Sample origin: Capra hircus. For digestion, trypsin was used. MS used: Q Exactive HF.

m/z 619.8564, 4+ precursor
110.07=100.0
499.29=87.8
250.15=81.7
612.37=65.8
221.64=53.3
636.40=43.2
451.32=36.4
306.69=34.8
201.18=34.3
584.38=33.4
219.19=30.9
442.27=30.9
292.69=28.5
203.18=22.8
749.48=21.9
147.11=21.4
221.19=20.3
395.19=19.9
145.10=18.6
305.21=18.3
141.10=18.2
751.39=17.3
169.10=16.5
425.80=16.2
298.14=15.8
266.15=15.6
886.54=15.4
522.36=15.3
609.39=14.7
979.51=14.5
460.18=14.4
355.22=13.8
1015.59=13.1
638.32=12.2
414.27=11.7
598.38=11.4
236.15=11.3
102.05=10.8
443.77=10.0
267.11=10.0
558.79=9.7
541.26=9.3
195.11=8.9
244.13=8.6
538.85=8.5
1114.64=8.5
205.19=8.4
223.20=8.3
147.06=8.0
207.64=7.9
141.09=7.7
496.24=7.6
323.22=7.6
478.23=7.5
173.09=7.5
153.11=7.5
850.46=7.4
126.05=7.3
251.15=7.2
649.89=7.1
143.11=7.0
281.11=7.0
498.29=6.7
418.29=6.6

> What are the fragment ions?
- 451.32: y1 +K(+304.21)
- 522.36: y2 +A
- 636.40: y3 +N
- 749.48: y4 +I
- 886.54: y5 +H
- 443.77: y5^2
- 1015.59: y6 +E
- 1114.64: y7 +V
- 649.89: y9^2 +AL
- 442.27: b1 +(+304.21)-H
- 221.64: b1^2
- 499.29: b2 +G
- 250.15: b2^2
- 612.37: b3 +L
- 306.69: b3^2
- 355.22: b4^2 +P
- 414.27: a1
- 584.38: a3
- 169.10: int. PA
- 173.09: int. TA
- 195.11: int. PP
- 244.13: int. TAA
- 251.15: int. HI
- 266.15: int. PPA
- 267.11: int. EH
- 298.14: int. PAE
- 395.19: int. PPAE
- 541.26: int. PAETAA
- 102.05: imm E
- 110.07: imm H

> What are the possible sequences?
(+304.21)-HGLPPAETAALVEHINAK(+304.21)
Est. probability: 99%

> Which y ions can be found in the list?
y1, y2, y3, y4, y5, y6, y7 and y9.

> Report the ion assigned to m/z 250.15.
m/z 250.15 = b2^2; the first 2 residues (HG), charge 2+.

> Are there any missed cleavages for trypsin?
The peptide contains none.